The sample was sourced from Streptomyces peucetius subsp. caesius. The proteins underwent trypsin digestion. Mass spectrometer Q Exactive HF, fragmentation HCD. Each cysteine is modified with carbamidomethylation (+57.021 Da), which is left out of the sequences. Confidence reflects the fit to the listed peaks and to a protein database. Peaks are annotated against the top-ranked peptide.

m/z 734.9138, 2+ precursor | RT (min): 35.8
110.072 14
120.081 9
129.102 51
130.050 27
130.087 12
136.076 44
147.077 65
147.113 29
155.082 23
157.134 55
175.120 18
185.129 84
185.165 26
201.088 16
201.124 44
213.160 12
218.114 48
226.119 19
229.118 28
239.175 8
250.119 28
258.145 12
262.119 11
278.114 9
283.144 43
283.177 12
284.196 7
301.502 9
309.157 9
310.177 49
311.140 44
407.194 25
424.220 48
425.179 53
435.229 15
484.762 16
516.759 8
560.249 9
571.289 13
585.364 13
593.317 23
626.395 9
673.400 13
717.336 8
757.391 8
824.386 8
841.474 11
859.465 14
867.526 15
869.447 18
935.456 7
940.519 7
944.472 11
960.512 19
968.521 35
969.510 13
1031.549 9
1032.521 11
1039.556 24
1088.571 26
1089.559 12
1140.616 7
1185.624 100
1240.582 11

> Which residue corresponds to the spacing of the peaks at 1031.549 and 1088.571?
The interval measures 57.022 and matches glycine (G), residue mass 57.021.

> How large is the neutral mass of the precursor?
1467.813 Da, from (m/z − 1.00728) × 2.

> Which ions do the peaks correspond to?
147.077 y_1, 218.114 y_2, 673.400 y_6, 859.465 y_8, 960.512 y_9, 1031.549 y_10, 1088.571 y_11, 1185.624 y_12, 593.317 y_12 2+, 185.129 b_2, 284.196 b_3, 130.050 y_1-NH3, 201.088 y_2-NH3, 157.134 a_2, 226.119 int PGA

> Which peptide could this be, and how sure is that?
ALVPGATADRTVVAQ (almost certain)

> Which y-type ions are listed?
y1, y2, y6, y8, y9, y10, y11 and y12.

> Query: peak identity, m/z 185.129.
You are looking at b_2 at m/z 185.129, which corresponds to the first 2 residues (AL), charge 1+.

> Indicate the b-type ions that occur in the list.
b2 and b3.